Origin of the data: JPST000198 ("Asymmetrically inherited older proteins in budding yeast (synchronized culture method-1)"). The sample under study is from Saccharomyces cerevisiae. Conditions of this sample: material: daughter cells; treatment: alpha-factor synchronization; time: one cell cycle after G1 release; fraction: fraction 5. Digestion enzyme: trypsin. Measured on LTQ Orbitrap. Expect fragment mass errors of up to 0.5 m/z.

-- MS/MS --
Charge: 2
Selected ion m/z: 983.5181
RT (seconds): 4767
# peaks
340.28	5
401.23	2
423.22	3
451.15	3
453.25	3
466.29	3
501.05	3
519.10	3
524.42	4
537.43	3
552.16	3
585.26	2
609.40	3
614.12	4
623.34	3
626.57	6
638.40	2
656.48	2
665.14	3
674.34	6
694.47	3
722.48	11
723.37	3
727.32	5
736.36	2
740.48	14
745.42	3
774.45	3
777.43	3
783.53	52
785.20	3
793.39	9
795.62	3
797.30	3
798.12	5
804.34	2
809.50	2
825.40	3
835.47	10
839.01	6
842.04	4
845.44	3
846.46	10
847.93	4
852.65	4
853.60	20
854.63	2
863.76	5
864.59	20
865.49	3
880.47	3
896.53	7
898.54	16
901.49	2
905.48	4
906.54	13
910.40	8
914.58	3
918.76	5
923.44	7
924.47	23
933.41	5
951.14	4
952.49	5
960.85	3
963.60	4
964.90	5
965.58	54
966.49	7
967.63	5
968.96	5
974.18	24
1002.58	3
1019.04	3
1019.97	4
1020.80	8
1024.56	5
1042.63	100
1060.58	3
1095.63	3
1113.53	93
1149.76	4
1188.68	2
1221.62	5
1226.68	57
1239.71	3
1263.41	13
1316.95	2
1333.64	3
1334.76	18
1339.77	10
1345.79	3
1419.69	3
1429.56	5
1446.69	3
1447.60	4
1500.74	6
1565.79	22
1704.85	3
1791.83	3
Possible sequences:
#1 GITEPEIIAPVTAHAGFDK 99%
Monoisotopic mass: 1965.0207 Da
Precursor error: +0.5 ppm
Cleavages seen: 13 of 18
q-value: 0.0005
Protein: Sphingosine-1-phosphate lyase (DPL1, Q05567)
Residues: 255-273
Taxon: Saccharomyces cerevisiae
Observed mass: 1965.022 Da
Stretches of unproven order: G1-I2, T3-E4, P5-E6, P10-V11, G16-F17
Labelled peaks: 401.23 = b4; 466.29 = y4; 537.43 = y5; 609.40 = b6-H2O; 674.34 = y6; 722.48 = b7-H2O; 723.37 = b7-H2O iso1; 727.32 = y7-H2O; 740.48 = b7; 745.42 = y7; 783.53 = y15++; 835.47 = b8-H2O; 846.46 = y8; 853.60 = b8; 854.63 = b8 iso1; 898.54 = y17++; 906.54 = b9-H2O; 910.40 = b18++; 924.47 = b9; 1024.56 = y10-H2O; 1042.63 = y10; 1095.63 = y11-H2O; 1113.53 = y11; 1221.62 = b12; 1226.68 = y12; 1339.77 = y13; 1500.74 = b15; 1565.79 = y15; 1704.85 = b17